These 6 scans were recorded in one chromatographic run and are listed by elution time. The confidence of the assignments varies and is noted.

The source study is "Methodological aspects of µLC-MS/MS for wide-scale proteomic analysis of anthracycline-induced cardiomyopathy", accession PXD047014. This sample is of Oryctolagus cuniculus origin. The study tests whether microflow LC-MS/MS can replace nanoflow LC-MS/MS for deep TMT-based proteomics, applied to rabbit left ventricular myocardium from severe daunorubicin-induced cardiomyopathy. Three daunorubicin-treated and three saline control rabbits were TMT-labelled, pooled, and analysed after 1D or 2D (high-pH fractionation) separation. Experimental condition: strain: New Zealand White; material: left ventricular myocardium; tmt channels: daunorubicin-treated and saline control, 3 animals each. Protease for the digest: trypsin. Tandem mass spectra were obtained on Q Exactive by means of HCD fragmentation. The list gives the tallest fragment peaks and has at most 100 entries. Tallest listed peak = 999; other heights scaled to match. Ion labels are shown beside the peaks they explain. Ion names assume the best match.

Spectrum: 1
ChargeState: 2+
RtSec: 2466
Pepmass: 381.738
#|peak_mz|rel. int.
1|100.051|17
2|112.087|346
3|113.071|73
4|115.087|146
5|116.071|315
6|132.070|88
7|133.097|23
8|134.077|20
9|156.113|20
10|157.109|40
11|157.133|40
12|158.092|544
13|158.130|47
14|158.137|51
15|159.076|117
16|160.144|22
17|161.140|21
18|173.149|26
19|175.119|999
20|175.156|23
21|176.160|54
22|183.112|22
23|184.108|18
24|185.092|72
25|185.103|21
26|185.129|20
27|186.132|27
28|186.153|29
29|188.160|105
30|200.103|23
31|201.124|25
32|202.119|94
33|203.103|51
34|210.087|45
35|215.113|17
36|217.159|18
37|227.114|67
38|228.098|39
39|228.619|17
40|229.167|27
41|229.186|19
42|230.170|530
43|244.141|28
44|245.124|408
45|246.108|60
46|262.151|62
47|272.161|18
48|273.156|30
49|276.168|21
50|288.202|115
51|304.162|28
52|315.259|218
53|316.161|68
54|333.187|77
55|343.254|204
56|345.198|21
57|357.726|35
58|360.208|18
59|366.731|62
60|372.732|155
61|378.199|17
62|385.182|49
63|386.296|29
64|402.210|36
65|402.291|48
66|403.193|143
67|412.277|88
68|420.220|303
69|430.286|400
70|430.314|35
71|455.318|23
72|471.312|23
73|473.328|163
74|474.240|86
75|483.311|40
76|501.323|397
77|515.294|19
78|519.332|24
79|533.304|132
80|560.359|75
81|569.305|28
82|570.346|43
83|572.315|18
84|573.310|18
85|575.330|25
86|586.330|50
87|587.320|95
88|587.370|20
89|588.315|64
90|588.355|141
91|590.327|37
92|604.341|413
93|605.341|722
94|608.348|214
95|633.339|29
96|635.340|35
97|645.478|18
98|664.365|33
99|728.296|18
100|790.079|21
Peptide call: none found
Observed mass: 761.461 Da

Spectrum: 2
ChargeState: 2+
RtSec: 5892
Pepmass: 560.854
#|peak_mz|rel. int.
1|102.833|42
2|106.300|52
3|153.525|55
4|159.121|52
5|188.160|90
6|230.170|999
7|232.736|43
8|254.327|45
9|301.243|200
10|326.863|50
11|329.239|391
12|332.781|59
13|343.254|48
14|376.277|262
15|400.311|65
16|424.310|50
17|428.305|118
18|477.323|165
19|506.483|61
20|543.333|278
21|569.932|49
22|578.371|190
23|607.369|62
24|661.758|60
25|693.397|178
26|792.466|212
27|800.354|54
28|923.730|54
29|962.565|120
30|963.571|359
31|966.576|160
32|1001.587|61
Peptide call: no peptide assigned
Observed mass: 1119.693 Da

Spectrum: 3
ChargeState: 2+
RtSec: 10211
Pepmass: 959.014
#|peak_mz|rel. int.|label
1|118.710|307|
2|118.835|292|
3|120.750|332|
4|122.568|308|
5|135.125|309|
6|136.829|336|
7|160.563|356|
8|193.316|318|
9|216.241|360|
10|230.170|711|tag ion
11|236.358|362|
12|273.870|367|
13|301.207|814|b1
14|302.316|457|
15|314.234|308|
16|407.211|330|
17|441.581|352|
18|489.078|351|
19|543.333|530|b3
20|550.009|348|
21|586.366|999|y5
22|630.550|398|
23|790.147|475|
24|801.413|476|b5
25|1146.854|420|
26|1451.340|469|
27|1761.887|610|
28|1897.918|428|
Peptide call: (+229.16)-ALEEEAASSVDVQALR [moderate, 80%]
Observed mass: 1916.013 Da

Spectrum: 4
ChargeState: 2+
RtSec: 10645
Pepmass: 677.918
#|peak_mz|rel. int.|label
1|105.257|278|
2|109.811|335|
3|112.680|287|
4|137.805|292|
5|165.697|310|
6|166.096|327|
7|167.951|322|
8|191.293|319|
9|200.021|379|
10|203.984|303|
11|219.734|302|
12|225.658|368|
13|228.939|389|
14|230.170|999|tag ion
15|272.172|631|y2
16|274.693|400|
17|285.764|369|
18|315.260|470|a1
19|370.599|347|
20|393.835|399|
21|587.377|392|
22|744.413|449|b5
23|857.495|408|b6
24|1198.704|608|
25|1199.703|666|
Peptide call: (+229.16)-LEGNTLLIPR [moderate, 70%]
Observed mass: 1353.821 Da

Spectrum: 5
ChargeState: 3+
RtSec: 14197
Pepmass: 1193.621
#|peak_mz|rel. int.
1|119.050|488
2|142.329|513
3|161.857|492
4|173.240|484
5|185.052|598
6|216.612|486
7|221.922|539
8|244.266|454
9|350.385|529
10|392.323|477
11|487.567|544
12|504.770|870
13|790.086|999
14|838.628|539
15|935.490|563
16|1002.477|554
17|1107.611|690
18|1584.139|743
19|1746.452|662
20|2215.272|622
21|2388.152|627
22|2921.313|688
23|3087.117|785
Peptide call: none found
Observed mass: 3577.841 Da

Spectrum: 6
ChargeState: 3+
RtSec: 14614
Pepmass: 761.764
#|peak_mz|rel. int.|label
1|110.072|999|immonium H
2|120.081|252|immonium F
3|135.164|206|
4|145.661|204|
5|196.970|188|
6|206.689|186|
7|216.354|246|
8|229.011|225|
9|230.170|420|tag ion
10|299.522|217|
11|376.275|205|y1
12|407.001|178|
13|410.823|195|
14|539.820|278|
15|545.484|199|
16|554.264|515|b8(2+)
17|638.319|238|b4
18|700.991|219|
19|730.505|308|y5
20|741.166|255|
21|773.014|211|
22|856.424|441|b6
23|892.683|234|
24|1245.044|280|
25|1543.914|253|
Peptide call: (+229.16)-YMGGFAHNVSFIGALLK(+229.16) [strong, 90%]
Protein match: NADH dehydrogenase [ubiquinone] 1 beta subcomplex subunit 3 (NDUFB3, G1T0J4)
Observed mass: 2282.270 Da